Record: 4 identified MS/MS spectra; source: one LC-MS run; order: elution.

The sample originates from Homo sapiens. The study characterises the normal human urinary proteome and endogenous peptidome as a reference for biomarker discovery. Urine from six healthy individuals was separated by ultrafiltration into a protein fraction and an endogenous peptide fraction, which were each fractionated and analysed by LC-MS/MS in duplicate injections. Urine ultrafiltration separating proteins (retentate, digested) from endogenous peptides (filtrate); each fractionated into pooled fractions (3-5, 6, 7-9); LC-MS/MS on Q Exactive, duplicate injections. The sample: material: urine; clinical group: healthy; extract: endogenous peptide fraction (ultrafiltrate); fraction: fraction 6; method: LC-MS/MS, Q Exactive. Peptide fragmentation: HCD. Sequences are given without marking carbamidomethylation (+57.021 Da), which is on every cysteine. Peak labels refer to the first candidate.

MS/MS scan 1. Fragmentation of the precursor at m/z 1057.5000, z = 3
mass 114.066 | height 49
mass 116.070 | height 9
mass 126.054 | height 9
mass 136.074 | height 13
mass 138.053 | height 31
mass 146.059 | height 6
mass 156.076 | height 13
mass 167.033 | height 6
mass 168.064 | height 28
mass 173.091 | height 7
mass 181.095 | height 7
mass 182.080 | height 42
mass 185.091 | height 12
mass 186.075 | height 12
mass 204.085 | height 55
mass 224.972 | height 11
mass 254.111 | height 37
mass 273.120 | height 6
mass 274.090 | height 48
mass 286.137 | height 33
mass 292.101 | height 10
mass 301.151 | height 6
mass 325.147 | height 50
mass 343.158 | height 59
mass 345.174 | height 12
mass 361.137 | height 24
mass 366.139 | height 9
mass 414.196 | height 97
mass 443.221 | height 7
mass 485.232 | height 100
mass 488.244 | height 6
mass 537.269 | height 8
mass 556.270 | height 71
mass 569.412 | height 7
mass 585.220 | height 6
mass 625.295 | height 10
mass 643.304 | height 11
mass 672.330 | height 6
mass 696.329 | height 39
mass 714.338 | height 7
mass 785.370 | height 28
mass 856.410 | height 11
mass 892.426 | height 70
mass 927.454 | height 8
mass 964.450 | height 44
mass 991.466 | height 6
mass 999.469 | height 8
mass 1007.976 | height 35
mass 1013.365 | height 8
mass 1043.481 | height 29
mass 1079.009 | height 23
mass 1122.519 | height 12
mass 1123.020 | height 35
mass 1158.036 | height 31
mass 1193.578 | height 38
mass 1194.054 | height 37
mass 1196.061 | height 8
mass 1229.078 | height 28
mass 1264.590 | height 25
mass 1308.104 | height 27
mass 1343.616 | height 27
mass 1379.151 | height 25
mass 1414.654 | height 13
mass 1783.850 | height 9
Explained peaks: y4 = 345.174; y20 = 1783.850; y20²⁺ = 892.426; y22²⁺ = 964.450; y23²⁺ = 1007.976; y24²⁺ = 1043.481; y25²⁺ = 1079.009; y26²⁺ = 1122.519; y27²⁺ = 1158.036; y28²⁺ = 1193.578; y29²⁺ = 1229.078; y30²⁺ = 1264.590; y31²⁺ = 1308.104; y32²⁺ = 1343.616; y33²⁺ = 1379.151; y34²⁺ = 1414.654; b2 = 185.091; b4 = 343.158; b5 = 414.196; b6 = 485.232; b7 = 556.270; b8 = 643.304; b9 = 714.338; b10 = 785.370; b11 = 856.410; b12 = 927.454; y23-NH3²⁺ = 999.469; b3-H2O = 254.111; b4-H2O = 325.147; b8-H2O = 625.295; b9-H2O = 696.329; TA internal = 173.091; GSAG internal = 273.120; ASAA internal = 301.151
Suggested sequence: (ac)-AASAAAASAAAASAASGSPGPGEGSAGGEKRSTAPSAA
Estimated probability: 90%
Modified residues: acetylation on the N-terminus; Species: Homo sapiens; Observed mass: 3169.478 Da

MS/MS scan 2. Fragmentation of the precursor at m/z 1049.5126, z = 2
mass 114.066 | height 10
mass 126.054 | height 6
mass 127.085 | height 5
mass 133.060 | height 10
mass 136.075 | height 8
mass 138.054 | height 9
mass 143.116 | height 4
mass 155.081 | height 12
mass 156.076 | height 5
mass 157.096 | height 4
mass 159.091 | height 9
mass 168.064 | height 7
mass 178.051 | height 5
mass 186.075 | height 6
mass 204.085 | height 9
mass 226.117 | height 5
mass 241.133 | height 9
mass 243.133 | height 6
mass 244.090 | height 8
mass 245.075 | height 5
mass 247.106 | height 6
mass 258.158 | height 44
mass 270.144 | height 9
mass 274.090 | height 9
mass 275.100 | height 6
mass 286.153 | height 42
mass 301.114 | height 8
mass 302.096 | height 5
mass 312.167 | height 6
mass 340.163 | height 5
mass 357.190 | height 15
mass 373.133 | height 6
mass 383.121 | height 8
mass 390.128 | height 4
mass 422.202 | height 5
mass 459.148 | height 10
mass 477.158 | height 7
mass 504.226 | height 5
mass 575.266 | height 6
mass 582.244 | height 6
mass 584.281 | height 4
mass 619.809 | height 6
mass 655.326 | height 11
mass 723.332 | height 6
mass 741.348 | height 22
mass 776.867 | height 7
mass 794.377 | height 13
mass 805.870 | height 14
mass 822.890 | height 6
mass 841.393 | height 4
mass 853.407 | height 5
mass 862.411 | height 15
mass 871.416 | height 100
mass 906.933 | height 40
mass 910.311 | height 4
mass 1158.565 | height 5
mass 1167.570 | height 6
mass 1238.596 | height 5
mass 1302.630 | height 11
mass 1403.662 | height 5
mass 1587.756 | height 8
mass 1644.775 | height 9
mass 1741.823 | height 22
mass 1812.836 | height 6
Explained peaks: y5 = 504.226; y6 = 575.266; y12 = 1158.565; y14 = 1302.630; y15 = 1403.662; y17 = 1587.756; y17²⁺ = 794.377; y18 = 1644.775; y18²⁺ = 822.890; y19 = 1741.823; y19²⁺ = 871.416; y20²⁺ = 906.933; b2 = 286.153; b3 = 357.190; b9 = 853.407; y2-H2O = 243.133; y19-H2O²⁺ = 862.411; a2 = 258.158; PG-CO internal = 127.085; PG internal = 155.081; APG internal = 226.117; AGD internal = 244.090; DE internal = 245.075; GDE internal = 302.096; AGDE internal = 373.133; imm W = 159.091
Suggested sequence: WVAPGPSTGSGRAGLEAAGDEL
Estimated probability: 90%
Modified residues: none; Species: Homo sapiens; Observed mass: 2097.011 Da

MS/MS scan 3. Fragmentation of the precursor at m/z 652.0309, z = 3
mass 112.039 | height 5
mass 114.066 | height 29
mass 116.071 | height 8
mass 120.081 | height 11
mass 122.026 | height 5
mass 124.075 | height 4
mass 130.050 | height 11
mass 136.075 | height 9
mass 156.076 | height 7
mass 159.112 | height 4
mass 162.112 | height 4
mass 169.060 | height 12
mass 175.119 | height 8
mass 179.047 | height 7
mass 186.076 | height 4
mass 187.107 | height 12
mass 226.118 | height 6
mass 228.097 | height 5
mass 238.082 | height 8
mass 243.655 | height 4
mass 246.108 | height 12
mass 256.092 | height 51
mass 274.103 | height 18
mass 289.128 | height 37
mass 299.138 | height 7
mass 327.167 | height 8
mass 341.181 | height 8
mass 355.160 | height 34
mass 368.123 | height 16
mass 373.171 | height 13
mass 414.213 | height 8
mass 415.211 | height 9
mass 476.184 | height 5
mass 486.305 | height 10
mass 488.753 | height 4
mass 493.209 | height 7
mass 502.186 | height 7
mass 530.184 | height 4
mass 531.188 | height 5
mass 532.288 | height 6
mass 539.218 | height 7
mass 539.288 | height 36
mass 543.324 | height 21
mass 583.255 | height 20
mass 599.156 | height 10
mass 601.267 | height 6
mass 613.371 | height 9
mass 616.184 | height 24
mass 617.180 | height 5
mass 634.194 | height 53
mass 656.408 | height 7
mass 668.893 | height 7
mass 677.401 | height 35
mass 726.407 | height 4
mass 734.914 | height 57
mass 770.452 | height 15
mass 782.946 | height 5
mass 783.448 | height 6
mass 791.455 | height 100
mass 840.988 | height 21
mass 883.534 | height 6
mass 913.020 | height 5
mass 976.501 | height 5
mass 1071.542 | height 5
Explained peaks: y1 = 175.119; y4 = 486.305; y4²⁺ = 243.655; y5 = 543.324; y6 = 656.408; y7 = 770.452; y8 = 883.534; y11²⁺ = 613.371; y12²⁺ = 677.401; y13²⁺ = 734.914; y14²⁺ = 791.455; y15²⁺ = 840.988; y17²⁺ = 913.020; b1 = 130.050; b3 = 274.103; b4 = 373.171; b10 = 1071.542; y12-NH3²⁺ = 668.893; y13-NH3²⁺ = 726.407; y14-NH3²⁺ = 782.946; b2-H2O = 169.060; b3-H2O = 256.092; b4-H2O = 355.160; a3 = 246.108; SV-CO internal = 159.112; SV internal = 187.107; y14-NH3²⁺ iso1 = 783.448
Suggested sequence: (ac)-SGSVIDQSRVLNLGPITR
Estimated probability: 99%
Modified residues: acetylation on the N-terminus; Species: Homo sapiens; Observed mass: 1953.071 Da

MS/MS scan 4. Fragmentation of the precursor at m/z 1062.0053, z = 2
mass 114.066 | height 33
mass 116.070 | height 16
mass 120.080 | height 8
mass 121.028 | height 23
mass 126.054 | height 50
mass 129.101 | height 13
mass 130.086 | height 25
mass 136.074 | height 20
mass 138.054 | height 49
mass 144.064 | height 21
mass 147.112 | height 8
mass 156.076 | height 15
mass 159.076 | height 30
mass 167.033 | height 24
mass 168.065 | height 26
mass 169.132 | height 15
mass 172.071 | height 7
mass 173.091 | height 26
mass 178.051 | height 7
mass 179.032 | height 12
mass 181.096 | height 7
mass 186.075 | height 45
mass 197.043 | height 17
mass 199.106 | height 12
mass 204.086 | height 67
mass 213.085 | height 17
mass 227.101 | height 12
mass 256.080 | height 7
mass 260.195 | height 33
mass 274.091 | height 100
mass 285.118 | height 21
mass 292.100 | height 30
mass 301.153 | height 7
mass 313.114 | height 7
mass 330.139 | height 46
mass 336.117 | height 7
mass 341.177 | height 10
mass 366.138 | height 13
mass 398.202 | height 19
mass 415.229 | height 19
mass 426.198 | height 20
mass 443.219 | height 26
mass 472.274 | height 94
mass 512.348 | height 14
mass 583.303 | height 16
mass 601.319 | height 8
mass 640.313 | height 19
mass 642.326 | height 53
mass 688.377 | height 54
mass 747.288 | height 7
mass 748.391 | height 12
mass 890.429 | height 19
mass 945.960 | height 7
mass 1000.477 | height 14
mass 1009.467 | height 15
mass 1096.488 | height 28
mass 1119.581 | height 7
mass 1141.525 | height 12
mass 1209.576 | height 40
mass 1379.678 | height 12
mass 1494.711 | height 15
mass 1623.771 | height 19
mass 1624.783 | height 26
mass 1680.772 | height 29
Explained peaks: y1 = 147.112; y2 = 260.195; y4 = 472.274; y5 = 601.319; y6 = 748.391; y8 = 1009.467; y9 = 1096.488; y10 = 1209.576; y12 = 1379.678; y13 = 1494.711; y15 = 1680.772; b2 = 159.076; b4 = 330.139; b5 = 443.219; y1-H2O = 129.101; y1-NH3 = 130.086; y5-H2O = 583.303; b4-NH3 = 313.114; b5-NH3 = 426.198; a5 = 415.229; imm F = 120.080
Suggested sequence: SAGNIGEDGILSCTFEPDIK
Estimated probability: 99%
Modified residues: only the fixed ones; Species: Homo sapiens; Observed mass: 2121.996 Da